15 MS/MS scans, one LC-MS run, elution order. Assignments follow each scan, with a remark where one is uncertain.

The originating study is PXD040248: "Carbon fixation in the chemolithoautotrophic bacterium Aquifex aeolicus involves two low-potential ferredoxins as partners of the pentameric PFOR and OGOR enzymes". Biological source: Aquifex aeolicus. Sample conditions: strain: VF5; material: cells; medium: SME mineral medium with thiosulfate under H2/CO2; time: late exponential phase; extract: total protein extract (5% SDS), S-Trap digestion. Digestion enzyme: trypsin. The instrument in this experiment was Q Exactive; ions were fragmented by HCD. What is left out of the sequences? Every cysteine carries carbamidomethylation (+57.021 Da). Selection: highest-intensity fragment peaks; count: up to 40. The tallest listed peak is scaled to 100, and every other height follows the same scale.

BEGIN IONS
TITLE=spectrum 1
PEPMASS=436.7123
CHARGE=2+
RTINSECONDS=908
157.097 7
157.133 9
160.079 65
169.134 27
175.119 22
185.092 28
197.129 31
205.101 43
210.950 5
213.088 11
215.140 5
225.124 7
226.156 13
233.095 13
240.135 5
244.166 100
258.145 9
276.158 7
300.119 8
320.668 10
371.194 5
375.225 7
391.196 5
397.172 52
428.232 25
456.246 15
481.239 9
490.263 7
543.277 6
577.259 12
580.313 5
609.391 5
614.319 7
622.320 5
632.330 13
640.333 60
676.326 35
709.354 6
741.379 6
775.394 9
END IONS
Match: MTPSPDPK
Match probability: 99%
Other possibilities: none
Formula: C37H61N9O13S
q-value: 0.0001
Organism: Aquifex aeolicus
Assigned peaks:
244.166  y(2) +PK
456.246  y(4) +PD
543.277  y(5) +S
640.333  y(6) +P
320.668  y(6)^2
741.379  y(7) +T
371.194  y(7)^2
233.095  b(2) +MT
226.156  y(2)-18
622.320  y(6)-18
205.101  a(2)
300.119  internal-SPD
397.172  internal-PSPD

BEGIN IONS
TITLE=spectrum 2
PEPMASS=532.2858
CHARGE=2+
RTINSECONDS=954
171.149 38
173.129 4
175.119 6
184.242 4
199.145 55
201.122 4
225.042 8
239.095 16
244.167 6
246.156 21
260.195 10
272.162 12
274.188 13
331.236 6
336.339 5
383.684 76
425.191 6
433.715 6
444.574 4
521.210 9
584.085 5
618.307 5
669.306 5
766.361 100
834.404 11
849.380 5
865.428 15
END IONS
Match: VVVPGNHDAR
Match probability: 99%
Other possibilities: none
Formula: C45H74N16O14
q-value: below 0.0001
Organism: Aquifex aeolicus
Assigned peaks:
175.119  y(1) +R
246.156  y(2) +A
669.306  y(6)
766.361  y(7) +P
383.684  y(7)^2
865.428  y(8) +V
199.145  b(2) +VV
171.149  a(2)
521.210  internal-PGNHD

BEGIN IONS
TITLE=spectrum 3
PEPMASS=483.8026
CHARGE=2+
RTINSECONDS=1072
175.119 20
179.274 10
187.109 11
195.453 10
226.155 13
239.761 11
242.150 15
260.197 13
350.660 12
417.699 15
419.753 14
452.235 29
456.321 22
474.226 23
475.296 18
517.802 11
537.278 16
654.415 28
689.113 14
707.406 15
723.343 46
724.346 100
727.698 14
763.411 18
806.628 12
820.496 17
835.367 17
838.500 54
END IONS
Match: KPSPTPVLK
Match probability: 99%
Other possibilities: none
Formula: C45H79N11O12
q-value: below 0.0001
Organism: Aquifex aeolicus
Assigned peaks:
260.197  y(2) +LK
456.321  y(4) +PV
654.415  y(6) +PT
838.500  y(8) +PS
419.753  y(8)^2
226.155  b(2) +KP
707.406  b(7)
820.496  b(8) +L
475.296  prec-17^2

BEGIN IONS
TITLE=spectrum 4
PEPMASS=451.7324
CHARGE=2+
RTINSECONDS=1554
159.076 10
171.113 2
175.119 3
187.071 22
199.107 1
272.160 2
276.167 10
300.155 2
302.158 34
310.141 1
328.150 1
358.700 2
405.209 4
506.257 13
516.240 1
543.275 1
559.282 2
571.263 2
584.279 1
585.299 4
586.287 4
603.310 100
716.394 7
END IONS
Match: GEIPTETR
Match probability: 99%
Other possibilities: none
Formula: C37H63N11O15
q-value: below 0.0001
Organism: Aquifex aeolicus
Assigned peaks:
175.119  y(1) +R
276.167  y(2) +T
405.209  y(3) +E
506.257  y(4) +T
603.310  y(5) +P
302.158  y(5)^2
716.394  y(6) +I
358.700  y(6)^2
187.071  b(2) +GE
300.155  b(3) +I
585.299  y(5)-18
586.287  y(5)-17
159.076  a(2)
272.160  a(3)
171.113  internal-PT-28
199.107  internal-PT
310.141  internal-PTE-18
328.150  internal-PTE

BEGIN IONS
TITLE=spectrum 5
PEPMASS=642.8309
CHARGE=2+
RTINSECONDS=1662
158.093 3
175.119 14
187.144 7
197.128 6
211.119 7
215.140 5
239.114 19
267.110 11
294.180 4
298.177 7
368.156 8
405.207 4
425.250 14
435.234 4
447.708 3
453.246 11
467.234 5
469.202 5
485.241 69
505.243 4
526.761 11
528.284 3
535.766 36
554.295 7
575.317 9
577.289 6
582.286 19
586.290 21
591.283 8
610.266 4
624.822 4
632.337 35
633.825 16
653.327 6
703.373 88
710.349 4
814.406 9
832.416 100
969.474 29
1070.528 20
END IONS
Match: LTTHEAGGITER
Match probability: 99%
Other possibilities: none
Formula: C53H89N17O20
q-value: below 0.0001
Organism: Aquifex aeolicus
Assigned peaks:
175.119  y(1) +R
405.207  y(3) +TE
575.317  y(5) +GI
632.337  y(6) +G
703.373  y(7) +A
832.416  y(8) +E
969.474  y(9) +H
485.241  y(9)^2
1070.528  y(10) +T
535.766  y(10)^2
586.290  y(11)^2 +T
215.140  b(2) +LT
453.246  b(4) +TH
582.286  b(5) +E
653.327  b(6) +A
710.349  b(7) +G
158.093  y(1)-17
814.406  y(8)-18
526.761  y(10)-18^2
577.289  y(11)-18^2
197.128  b(2)-18
298.177  b(3)-18
435.234  b(4)-18
187.144  a(2)
425.250  a(4)
554.295  a(5)
633.825  prec-18^2
211.119  internal-TH-28
239.114  internal-TH
267.110  internal-HE
368.156  internal-THE
469.202  internal-TTHE

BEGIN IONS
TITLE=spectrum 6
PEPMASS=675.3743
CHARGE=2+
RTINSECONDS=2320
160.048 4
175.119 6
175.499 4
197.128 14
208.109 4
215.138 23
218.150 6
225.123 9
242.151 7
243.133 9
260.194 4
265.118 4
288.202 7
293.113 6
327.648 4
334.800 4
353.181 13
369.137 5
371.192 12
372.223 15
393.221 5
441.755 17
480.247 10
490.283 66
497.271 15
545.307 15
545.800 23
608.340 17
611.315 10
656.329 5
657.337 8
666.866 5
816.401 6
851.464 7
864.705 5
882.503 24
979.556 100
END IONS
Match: EIQPPEGVKPQK
Match probability: 90%
Other possibilities: none
Formula: C60H100N16O19
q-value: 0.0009
Organism: Aquifex aeolicus
Assigned peaks:
372.223  y(3) +PQK
882.503  y(8)
441.755  y(8)^2
979.556  y(9) +P
490.283  y(9)^2
243.133  b(2) +EI
371.192  b(3) +Q
545.307  y(10)-18^2
545.800  y(10)-17^2
225.123  b(2)-18
353.181  b(3)-18
215.138  a(2)
666.866  prec-17^2
242.151  internal-IQ
480.247  internal-PPEGV
608.340  internal-PPEGVK

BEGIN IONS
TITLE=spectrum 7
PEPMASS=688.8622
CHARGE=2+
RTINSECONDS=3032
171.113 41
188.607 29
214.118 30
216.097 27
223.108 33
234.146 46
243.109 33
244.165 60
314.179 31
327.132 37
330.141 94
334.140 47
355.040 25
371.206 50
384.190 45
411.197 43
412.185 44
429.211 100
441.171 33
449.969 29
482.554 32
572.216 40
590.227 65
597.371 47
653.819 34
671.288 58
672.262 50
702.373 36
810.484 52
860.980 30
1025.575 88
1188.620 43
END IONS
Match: TSYSQNVLLHSK
Match probability: 99%
Other possibilities: none
Formula: C60H97N17O20
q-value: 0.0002
Organism: Aquifex aeolicus
Assigned peaks:
234.146  y(2) +SK
371.206  y(3) +H
597.371  y(5) +LL
810.484  y(7) +NV
1025.575  y(9) +SQ
1188.620  y(10) +Y
334.140  b(3)-18
330.141  internal-SQN
429.211  internal-SQNV

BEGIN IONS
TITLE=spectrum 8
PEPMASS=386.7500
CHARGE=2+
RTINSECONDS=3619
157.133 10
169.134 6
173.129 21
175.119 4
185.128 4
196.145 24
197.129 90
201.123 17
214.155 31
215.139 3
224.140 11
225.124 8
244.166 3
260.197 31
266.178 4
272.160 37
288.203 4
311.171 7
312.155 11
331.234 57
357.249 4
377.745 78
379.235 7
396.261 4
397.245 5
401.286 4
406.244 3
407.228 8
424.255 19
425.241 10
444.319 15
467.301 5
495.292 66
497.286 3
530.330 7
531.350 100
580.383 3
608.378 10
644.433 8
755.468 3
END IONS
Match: QISLAIK
Match probability: 50%
Other possibilities: QLSIAIK (50%)
Assigned peaks (top candidate):
260.197  y(2) +IK
331.234  y(3) +A
444.319  y(4) +L
531.350  y(5) +S
266.178  y(5)^2
644.433  y(6) +I
224.140  b(2)-18
225.124  b(2)-17
311.171  b(3)-18
312.155  b(3)-17
424.255  b(4)-18
425.241  b(4)-17
495.292  b(5)-18
608.378  b(6)-18
214.155  a(2)
377.745  prec-18^2
157.133  internal-LA-28
173.129  internal-IS-28
185.128  internal-LA
201.123  internal-IS
272.160  internal-SLA

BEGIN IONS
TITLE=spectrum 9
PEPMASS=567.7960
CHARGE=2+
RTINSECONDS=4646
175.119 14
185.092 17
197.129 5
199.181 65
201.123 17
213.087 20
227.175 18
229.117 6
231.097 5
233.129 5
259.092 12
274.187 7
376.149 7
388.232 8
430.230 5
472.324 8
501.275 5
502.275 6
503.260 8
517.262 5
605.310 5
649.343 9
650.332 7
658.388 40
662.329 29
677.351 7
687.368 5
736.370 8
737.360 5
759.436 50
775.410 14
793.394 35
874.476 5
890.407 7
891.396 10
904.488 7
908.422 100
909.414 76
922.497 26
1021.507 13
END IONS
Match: DPYTGEIIAR
Match probability: 99%
Other possibilities: none
Formula: C50H79N13O17
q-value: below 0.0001
Organism: Aquifex aeolicus
Assigned peaks:
175.119  y(1) +R
472.324  y(4) +IIA
658.388  y(6) +GE
759.436  y(7) +T
922.497  y(8) +Y
213.087  b(2) +DP
376.149  b(3) +Y
904.488  y(8)-18
501.275  y(9)-18^2
185.092  a(2)

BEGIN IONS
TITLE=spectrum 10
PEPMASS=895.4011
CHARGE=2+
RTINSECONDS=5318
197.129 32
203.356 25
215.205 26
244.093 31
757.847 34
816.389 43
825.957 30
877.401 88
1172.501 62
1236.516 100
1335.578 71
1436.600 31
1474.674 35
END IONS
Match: GSNPVVYFDGTEM(ox)TEK
Match probability: 60%
Other possibilities: none
Assigned peaks:
1236.516  y(10)
1335.578  y(11) +V
757.847  y(13)-17^2

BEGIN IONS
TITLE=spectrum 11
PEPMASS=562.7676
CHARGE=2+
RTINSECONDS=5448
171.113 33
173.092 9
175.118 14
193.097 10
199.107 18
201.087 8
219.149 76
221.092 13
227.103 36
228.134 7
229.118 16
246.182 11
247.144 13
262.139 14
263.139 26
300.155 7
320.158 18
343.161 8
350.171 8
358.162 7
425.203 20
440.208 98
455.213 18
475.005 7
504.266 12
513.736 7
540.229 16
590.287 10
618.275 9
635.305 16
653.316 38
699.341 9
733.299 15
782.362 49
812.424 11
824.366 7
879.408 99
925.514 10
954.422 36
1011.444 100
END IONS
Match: LGGDFMEEVK
Match probability: 99%
Other possibilities: none
Formula: C49H77N11O17S
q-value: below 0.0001
Organism: Aquifex aeolicus
Assigned peaks:
246.182  y(2) +VK
504.266  y(4) +EE
635.305  y(5) +M
954.422  y(8) +GDF
1011.444  y(9) +G
171.113  b(2) +LG
228.134  b(3) +G
343.161  b(4) +D
618.275  y(5)-17
229.118  internal-EV
358.162  internal-EEV

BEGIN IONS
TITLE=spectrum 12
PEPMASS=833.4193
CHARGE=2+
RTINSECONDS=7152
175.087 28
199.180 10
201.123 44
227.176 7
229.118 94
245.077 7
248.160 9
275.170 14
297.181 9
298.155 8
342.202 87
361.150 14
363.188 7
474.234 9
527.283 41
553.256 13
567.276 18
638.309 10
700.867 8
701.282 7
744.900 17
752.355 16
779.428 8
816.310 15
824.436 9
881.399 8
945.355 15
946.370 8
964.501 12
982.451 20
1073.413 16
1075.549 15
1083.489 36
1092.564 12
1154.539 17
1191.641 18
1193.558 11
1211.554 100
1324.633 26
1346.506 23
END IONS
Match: DLLIGATTENAGFDTK
Match probability: 99%
Other possibilities: none
Formula: C72H116N18O27
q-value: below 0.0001
Organism: Aquifex aeolicus
Assigned peaks:
248.160  y(2) +TK
363.188  y(3) +D
567.276  y(5) +GF
638.309  y(6) +A
752.355  y(7) +N
881.399  y(8) +E
982.451  y(9) +T
1083.489  y(10) +T
1154.539  y(11) +A
1211.554  y(12) +G
1324.633  y(13) +I
229.118  b(2) +DL
342.202  b(3) +L
201.123  a(2)
199.180  internal-LL-28
227.176  internal-LL

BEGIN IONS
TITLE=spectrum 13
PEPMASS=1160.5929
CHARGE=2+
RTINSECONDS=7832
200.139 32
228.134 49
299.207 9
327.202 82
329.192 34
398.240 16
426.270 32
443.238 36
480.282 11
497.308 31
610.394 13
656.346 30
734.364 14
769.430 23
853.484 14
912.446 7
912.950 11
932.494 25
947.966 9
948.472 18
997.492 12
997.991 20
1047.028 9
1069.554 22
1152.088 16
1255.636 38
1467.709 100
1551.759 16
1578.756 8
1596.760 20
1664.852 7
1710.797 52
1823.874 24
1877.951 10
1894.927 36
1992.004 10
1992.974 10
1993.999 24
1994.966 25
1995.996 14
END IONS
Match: NLVVALNEPDWHYINVNPGR
Match probability: 99%
Other possibilities: none
Formula: C105H158N30O30
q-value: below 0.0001
Organism: Aquifex aeolicus
Assigned peaks:
329.192  y(3) +PGR
443.238  y(4) +N
656.346  y(6) +NV
769.430  y(7) +I
932.494  y(8) +Y
1069.554  y(9) +H
1255.636  y(10) +W
1467.709  y(12) +PD
734.364  y(12)^2
1596.760  y(13) +E
1710.797  y(14) +N
1823.874  y(15) +L
912.446  y(15)^2
1894.927  y(16) +A
947.966  y(16)^2
1993.999  y(17) +V
997.492  y(17)^2
1047.028  y(18)^2 +V
228.134  b(2) +NL
327.202  b(3) +V
426.270  b(4) +V
497.308  b(5) +A
610.394  b(6) +L
853.484  b(8) +NE
1551.759  b(13)
1664.852  b(14) +I
1877.951  b(16) +NV
1992.004  b(17) +N
1578.756  y(13)-18
480.282  b(5)-17
200.139  a(2)
299.207  a(3)
1152.088  prec-17^2
398.240  internal-VALN
912.950  y(15)^2+i
948.472  y(16)^2+i
997.991  y(17)^2+i

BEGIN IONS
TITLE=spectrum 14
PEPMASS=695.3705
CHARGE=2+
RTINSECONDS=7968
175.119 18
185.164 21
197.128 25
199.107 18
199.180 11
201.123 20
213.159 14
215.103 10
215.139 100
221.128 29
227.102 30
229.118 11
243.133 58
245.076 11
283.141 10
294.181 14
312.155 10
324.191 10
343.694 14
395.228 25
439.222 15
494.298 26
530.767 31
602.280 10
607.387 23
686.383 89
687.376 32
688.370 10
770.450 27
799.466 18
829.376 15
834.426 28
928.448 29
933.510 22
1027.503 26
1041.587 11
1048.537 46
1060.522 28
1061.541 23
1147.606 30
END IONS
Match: ELVDYYIVTFK
Match probability: 99%
Other possibilities: none
Formula: C68H100N12O19
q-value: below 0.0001
Organism: Aquifex aeolicus
Assigned peaks:
294.181  y(2) +FK
395.228  y(3) +T
494.298  y(4) +V
607.387  y(5) +I
770.450  y(6) +Y
933.510  y(7) +Y
1048.537  y(8) +D
1147.606  y(9) +V
243.133  b(2) +EL
324.191  b(3)-18
439.222  b(4)-18
602.280  b(5)-18
215.139  a(2)
185.164  internal-LV-28
201.123  internal-VT
213.159  internal-LV
215.103  internal-VD

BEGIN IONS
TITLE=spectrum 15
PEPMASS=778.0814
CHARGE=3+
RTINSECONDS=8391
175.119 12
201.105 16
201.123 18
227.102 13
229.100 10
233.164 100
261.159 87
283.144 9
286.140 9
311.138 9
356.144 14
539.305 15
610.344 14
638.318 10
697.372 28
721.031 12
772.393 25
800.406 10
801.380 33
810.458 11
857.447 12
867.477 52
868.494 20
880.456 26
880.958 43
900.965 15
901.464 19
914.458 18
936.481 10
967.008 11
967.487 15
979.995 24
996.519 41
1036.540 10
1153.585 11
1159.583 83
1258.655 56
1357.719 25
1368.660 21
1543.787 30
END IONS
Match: LFISASGIGEVVYEGLSAHNLR
Match probability: 99%
Other possibilities: none
Formula: C105H166N28O32
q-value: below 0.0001
Organism: Aquifex aeolicus
Assigned peaks:
175.119  y(1) +R
539.305  y(4) +HNL
610.344  y(5) +A
697.372  y(6) +S
810.458  y(7) +L
867.477  y(8) +G
996.519  y(9) +E
1159.583  y(10) +Y
1258.655  y(11) +V
1357.719  y(12) +V
1543.787  y(14) +GE
772.393  y(14)^2
857.447  y(16)^2 +GI
900.965  y(17)^2 +S
936.481  y(18)^2 +A
979.995  y(19)^2 +S
1036.540  y(20)^2 +I
261.159  b(2) +LF
233.164  a(2)
201.123  internal-IS
286.140  internal-GEV
901.464  y(17)^2+i